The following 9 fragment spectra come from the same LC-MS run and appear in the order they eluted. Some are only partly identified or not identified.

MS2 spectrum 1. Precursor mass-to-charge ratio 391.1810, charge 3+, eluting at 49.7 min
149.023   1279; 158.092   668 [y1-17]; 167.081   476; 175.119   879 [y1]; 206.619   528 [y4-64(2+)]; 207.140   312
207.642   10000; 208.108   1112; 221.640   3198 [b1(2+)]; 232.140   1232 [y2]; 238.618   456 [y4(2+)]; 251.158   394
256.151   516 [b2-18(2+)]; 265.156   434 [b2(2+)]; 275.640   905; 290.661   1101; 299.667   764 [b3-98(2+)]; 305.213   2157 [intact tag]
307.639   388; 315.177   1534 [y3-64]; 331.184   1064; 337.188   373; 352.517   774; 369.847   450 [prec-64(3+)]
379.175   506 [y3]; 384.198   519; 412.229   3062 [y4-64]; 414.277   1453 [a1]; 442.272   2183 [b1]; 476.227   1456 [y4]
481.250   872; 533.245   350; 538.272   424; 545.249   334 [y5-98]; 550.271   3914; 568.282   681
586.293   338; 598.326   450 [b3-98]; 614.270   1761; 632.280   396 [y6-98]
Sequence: (tmtpro)-HSS(ph)PM(ox)GR (85%); or (tmtpro)-HS(ph)SPM(ox)GR (15%)
PTMs: a TMTpro tag on the N-terminus, phosphorylation on S3 and oxidation on M5 | Bond coverage: 6 of 6 | From protein: CAP-Gly domain-containing linker protein 2 (CLIP2, Q9UDT6) | Residues: 16-22 | Order not fixed by the main ion series: none

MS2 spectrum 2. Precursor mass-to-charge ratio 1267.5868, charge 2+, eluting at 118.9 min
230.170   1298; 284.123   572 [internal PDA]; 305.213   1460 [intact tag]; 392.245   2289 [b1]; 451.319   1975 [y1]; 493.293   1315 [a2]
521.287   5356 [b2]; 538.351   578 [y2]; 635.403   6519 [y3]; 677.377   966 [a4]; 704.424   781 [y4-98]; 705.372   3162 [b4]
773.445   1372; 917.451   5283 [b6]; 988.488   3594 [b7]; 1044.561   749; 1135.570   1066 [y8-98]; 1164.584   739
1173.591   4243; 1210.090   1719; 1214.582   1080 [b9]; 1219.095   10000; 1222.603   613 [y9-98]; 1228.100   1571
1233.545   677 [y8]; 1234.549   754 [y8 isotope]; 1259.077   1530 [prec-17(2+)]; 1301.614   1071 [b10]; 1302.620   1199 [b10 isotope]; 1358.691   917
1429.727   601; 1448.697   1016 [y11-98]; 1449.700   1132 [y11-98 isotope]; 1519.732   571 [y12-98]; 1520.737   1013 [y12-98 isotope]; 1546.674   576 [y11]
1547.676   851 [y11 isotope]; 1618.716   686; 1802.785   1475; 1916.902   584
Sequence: (tmtpro)-SEPSPDAPESPSSC(cam)S(ph)PSK(tmtpro) (95%)
PTMs: a TMTpro tag on the N-terminus, carbamidomethylation on C14, phosphorylation on S15 and a TMTpro tag on K18 | Bond coverage: 10 of 17 | From protein: NHS-like protein 1 (NHSL1, Q5SYE7) | Residues: 1458-1475 | Order not fixed by the main ion series: P3-S4, P5-D6, P8-E9, P11-S15

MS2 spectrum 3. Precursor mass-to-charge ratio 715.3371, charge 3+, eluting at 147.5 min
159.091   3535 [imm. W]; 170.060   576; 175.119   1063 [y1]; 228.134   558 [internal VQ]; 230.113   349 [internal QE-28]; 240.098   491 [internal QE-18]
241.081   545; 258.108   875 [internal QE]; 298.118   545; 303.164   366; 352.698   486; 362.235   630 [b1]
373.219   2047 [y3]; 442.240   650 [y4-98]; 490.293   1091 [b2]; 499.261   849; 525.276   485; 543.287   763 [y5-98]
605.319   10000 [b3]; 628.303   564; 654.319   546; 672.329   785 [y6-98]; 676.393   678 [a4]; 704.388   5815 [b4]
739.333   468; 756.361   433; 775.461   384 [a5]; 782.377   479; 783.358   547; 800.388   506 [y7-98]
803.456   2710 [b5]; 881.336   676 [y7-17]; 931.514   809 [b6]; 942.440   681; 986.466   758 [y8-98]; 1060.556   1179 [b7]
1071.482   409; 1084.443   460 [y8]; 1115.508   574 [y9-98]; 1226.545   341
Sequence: (tmtpro)-GQDVVQEWQETS(ph)PTR (98%)
PTMs: a TMTpro tag on the N-terminus and phosphorylation on S12 | Bond coverage: 9 of 14 | From protein: Microtubule-associated protein 1A (MAP1A, P78559) | Residues: 1643-1657 | Order not fixed by the main ion series: W8-S12, P13-T14

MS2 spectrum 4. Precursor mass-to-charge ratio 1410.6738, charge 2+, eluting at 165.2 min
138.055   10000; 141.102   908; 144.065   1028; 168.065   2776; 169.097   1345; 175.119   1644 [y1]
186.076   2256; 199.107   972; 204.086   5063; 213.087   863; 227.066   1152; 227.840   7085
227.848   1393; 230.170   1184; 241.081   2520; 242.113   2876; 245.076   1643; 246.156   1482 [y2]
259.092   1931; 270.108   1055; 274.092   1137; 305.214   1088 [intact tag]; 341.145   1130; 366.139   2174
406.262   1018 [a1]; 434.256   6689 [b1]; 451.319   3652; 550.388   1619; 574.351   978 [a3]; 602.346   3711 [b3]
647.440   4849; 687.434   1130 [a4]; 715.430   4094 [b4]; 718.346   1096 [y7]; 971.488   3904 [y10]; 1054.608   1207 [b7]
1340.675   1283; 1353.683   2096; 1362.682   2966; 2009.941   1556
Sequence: (tmtpro)-EPALPLEPDSGGNTS(ph)PGVTANGEAR (60%); or (tmtpro)-EPALPLEPDS(ph)GGNTSPGVTANGEAR (25%); or something unlisted (15%)
From protein: Rho guanine nucleotide exchange factor 2 (ARHGEF2, Q92974) | Residues: 682-706

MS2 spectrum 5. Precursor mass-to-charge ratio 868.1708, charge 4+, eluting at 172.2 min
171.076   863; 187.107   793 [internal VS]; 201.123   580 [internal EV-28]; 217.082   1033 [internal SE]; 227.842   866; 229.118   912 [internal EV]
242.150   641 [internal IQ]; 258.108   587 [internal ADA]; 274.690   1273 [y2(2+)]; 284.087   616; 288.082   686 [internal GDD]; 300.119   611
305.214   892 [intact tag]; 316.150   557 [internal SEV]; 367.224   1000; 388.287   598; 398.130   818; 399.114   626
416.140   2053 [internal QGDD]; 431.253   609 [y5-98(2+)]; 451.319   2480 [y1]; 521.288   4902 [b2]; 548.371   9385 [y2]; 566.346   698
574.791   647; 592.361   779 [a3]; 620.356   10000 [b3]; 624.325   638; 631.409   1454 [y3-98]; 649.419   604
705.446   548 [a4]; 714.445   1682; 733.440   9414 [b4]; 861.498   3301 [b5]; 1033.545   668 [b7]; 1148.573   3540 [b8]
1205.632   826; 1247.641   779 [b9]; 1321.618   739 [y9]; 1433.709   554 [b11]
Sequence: (tmtpro)-TDVIQGDDVADATSEVEVSSTSETT(ph)PK(tmtpro) (20%); or (tmtpro)-TDVIQGDDVADATSEVEVSSTS(ph)ETTPK(tmtpro) (20%); or (tmtpro)-TDVIQGDDVADATSEVEVSS(ph)TSETTPK(tmtpro) (15%); or (tmtpro)-TDVIQGDDVADATSEVEVS(ph)STSETTPK(tmtpro) (15%); or something unlisted (30%)

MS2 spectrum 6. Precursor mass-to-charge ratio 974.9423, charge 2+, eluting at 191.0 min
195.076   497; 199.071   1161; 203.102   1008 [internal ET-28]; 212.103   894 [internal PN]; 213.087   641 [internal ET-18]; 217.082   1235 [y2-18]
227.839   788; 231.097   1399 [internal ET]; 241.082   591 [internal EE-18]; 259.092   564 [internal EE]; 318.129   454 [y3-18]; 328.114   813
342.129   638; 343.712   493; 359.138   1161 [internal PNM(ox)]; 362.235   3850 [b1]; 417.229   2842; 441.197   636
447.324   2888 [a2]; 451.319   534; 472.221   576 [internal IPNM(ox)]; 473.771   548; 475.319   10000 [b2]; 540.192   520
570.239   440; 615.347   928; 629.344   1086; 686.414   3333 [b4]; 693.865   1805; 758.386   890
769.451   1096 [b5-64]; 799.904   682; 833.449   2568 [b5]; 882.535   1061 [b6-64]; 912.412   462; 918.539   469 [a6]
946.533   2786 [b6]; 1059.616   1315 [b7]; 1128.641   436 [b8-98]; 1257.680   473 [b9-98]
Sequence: (tmtpro)-GIPNM(ox)LLS(ph)EEETES (99%)
PTMs: a TMTpro tag on the N-terminus, oxidation on M5 and phosphorylation on S8 | Bond coverage: 6 of 13 | From protein: Multifunctional methyltransferase subunit TRM112-like protein (TRMT112, Q9UI30) | Residues: 112-125 | Order not fixed by the main ion series: P3-N4, S8-S14

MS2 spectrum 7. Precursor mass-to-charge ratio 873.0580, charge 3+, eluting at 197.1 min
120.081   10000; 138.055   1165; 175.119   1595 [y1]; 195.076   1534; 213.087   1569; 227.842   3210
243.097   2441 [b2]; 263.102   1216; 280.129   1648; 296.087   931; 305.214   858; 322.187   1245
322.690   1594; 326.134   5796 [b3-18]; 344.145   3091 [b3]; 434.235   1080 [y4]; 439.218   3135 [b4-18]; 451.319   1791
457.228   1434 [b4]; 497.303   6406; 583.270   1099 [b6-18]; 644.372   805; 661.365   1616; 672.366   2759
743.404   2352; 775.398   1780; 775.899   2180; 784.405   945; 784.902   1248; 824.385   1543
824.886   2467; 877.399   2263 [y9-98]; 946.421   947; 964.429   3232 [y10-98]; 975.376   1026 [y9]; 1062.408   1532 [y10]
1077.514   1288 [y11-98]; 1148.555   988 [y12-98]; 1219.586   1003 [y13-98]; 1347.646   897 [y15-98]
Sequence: (ac)-AETLSGLGDSGAAGAAALSSASS(ph)ETGTR (45%); or (ac)-AETLSGLGDSGAAGAAALSSAS(ph)SETGTR (35%); or (ac)-AETLSGLGDSGAAGAAALSS(ph)ASSETGTR (10%)
From protein: Scaffold attachment factor B1 (SAFB, Q15424) | Residues: 2-29

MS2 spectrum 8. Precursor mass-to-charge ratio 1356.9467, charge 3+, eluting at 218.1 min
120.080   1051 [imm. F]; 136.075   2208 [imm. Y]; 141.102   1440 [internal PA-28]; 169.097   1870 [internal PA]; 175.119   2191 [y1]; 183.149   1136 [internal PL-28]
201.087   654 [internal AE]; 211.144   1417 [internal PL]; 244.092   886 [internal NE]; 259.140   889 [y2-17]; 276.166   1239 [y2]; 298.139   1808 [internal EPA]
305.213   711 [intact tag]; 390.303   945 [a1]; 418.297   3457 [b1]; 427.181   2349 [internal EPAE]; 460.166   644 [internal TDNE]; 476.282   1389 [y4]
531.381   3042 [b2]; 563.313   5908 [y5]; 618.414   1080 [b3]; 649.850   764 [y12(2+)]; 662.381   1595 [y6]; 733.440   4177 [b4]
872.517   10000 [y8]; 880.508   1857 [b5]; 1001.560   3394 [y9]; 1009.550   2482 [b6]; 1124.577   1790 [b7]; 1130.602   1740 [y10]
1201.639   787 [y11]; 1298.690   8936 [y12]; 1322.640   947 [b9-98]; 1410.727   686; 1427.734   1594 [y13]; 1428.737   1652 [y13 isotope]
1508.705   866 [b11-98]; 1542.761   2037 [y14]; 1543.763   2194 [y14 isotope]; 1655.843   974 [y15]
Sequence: (tmtpro)-LISDFEDT(ph)DGEGGAYTDNELDEPAEEPLVSSITR (90%); or (tmtpro)-LISDFEDTDGEGGAYT(ph)DNELDEPAEEPLVSSITR (5%)
PTMs: a TMTpro tag on the N-terminus and phosphorylation on T8 | Bond coverage: 20 of 33 | From protein: Tight junction protein 2 (TJP2, Q9UDY2) | Residues: 918-951 | Order not fixed by the main ion series: T8-E19, P27-L28, S31-I32

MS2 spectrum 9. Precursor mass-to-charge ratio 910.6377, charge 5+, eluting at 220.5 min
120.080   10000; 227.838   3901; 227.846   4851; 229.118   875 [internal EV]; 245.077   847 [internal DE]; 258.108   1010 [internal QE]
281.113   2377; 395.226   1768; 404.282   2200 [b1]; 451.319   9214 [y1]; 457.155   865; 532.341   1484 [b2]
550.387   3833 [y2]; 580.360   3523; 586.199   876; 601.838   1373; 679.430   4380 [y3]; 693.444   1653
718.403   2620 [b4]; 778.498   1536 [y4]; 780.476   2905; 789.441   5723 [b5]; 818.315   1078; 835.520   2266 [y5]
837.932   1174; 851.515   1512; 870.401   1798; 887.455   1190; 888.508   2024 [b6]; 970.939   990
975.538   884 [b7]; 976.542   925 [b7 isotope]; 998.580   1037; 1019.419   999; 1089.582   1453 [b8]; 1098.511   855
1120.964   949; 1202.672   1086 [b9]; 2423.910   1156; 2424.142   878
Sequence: (tmtpro)-VQGEAVSNIQENTQT(ph)PTVQEESEEEEVDETGVEVK(tmtpro) (40%); or (tmtpro)-VQGEAVSNIQENTQTPTVQEESEEEEVDET(ph)GVEVK(tmtpro) (20%); or (tmtpro)-VQGEAVSNIQENTQTPTVQEES(ph)EEEEVDETGVEVK(tmtpro) (15%); or (tmtpro)-VQGEAVSNIQENTQTPT(ph)VQEESEEEEVDETGVEVK(tmtpro) (10%)
From protein: Nascent polypeptide-associated complex subunit alpha (NACA, Q13765) | Residues: 145-179

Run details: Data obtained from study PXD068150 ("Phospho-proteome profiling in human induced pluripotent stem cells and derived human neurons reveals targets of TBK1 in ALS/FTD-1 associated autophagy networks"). Biological source: Homo sapiens. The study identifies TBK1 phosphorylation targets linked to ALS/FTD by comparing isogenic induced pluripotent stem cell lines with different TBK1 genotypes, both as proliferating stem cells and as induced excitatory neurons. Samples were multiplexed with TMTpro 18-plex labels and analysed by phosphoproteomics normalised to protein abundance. Experimental condition: method: TMTpro 18-plex, Orbitrap HCD MS2. Proteins were subjected to digestion with trypsin. Acquired with HCD fragmentation.